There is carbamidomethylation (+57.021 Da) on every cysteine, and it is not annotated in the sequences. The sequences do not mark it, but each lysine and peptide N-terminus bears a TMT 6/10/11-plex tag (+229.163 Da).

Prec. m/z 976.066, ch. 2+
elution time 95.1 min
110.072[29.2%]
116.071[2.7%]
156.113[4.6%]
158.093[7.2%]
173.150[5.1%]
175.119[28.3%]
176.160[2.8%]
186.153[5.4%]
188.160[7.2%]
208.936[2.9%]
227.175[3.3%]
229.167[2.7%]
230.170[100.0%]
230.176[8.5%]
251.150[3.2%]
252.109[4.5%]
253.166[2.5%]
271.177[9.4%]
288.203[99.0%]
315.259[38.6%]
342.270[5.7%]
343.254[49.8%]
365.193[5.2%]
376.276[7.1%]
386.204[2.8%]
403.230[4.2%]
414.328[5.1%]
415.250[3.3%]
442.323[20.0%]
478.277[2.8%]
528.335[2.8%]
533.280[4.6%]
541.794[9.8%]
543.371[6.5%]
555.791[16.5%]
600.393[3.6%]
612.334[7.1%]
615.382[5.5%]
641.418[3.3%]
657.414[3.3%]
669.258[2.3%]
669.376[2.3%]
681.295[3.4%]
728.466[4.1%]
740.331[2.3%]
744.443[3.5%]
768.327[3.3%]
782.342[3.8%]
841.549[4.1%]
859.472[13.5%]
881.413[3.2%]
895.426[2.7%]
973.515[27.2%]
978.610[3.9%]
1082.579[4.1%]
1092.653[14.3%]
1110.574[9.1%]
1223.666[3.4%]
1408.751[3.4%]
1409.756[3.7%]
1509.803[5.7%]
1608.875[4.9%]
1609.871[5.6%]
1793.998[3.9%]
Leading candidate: IVTGGSDNHLILVDLR
Confidence in the match: high
Close rivals: none
PTMs: only the fixed ones
Theoretical neutral mass: 1950.1101 Da
Explained intensity: 84%
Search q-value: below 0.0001
Protein: Serine hydroxymethyltransferase, cytosolic (SHMT1, P34896)
Residues: 349-364
Protein's organism: Homo sapiens
Measured neutral mass: 1950.117 Da
Order not fixed by the main ion series: L12-V13
Fragment annotation: 110.072 is imm. H; 158.093 is y1-NH3; 175.119 is y1; 227.175 is LI internal; 230.170 is tag ion; 251.150 is HL internal; 252.109 is NH internal; 271.177 is y2-NH3; 288.203 is y2; 315.259 is a1; 343.254 is b1; 365.193 is NHL internal; 386.204 is y3-NH3; 403.230 is y3; 414.328 is a2; 442.323 is b2; 478.277 is NHLI internal; 543.371 is b3; 555.791 is b9(2+); 600.393 is b4; 612.334 is b10(2+); 615.382 is y5; 657.414 is b5; 728.466 is y6; 744.443 is b6; 841.549 is y7; 859.472 is b7; 973.515 is b8; 978.610 is y8; 1082.579 is a9; 1092.653 is y9; 1110.574 is b9; 1223.666 is b10; 1408.751 is y13; 1409.756 is y13 isotope; 1509.803 is y14; 1608.875 is y15; 1609.871 is y15 isotope

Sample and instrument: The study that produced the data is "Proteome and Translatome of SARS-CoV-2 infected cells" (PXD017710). Sample origin: Homo sapiens. The sample: run type: fraction series; material: cells; fraction: 7. Proteins were digested with trypsin. Mass spectrometer Q Exactive HF, fragmentation HCD.